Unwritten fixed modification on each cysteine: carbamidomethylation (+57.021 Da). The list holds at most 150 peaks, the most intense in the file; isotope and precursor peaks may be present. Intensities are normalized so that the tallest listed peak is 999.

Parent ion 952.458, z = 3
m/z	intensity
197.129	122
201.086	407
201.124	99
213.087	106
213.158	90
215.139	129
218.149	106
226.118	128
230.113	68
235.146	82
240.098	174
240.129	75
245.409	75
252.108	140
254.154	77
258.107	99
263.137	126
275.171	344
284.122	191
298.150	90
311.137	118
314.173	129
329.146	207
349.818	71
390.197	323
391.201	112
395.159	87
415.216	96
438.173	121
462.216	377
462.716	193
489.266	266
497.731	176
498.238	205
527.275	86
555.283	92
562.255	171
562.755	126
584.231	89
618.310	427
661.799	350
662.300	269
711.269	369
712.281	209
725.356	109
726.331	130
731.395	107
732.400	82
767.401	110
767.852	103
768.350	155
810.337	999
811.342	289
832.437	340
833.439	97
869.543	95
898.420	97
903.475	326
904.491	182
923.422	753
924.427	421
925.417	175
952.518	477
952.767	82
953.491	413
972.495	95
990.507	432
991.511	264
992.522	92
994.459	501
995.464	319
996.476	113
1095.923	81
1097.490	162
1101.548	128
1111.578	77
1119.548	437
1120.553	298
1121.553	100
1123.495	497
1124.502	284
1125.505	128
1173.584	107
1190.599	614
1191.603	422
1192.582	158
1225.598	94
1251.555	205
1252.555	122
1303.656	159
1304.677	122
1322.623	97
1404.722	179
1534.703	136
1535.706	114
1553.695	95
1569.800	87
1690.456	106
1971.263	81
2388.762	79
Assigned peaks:
218.149  y2 +AK
275.171  y3 +G
390.197  y4 +D
489.266  y5 +V
618.310  y6 +E
731.395  y7 +I
832.437  y8 +T
903.475  y9 +A
990.507  y10 +S
1119.548  y11 +E
1190.599  y12 +A
1303.656  y13 +L
1404.722  y14 +T
252.108  b2 +HN
438.173  b4 +AD
711.269  b7 +ASD
810.337  b8 +V
923.422  b9 +L
462.216  b9++
994.459  b10 +A
497.731  b10++
1123.495  b11 +E
562.255  b11++
1251.555  b12 +Q
661.799  b13++ +A
726.331  b14++ +E
201.124  y2-NH3
972.495  y10-H2O
1101.548  y11-H2O
1173.584  y12-NH3
1534.703  b15-H2O
767.852  b15-H2O++
197.129  TL-H2O internal
201.086  AE internal
213.158  VL internal
215.139  TL internal
230.113  EQ-CO internal
240.098  EQ-H2O internal
258.107  EQ internal
311.137  AEQ-H2O internal
314.173  LAE internal
329.146  AEQ internal
415.216  SDVL internal
391.201  y4 13C
462.716  b9++ 13C
562.755  b11++ 13C
662.300  b13++ 13C
732.400  y7 13C
768.350  b15-H2O++ 13C
811.342  b8 13C
833.439  y8 13C
924.427  b9 13C
991.511  y10 13C
992.522  y10 13C2
995.464  b10 13C
996.476  b10 13C2
1120.553  y11 13C
1121.553  y11 13C2
1124.502  b11 13C
1125.505  b11 13C2
1191.603  y12 13C
1252.555  b12 13C
1535.706  b15-H2O 13C
Interpretation: HNADASDVLAEQAETLAESATIEVDGAK (99%)
Matched intensity: 76% | Bond coverage: 22 of 27 | Taxon: Cupriavidus metallidurans | Measured neutral mass: 2854.352 Da

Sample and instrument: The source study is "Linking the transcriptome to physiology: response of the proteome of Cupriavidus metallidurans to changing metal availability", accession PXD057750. organism=Cupriavidus metallidurans CH34. Experimental condition: medium: Tris-buffered mineral salt medium with sodium gluconate. The peptides result from digestion with trypsin. Mass spectrometer Orbitrap Exploris 480, fragmentation HCD.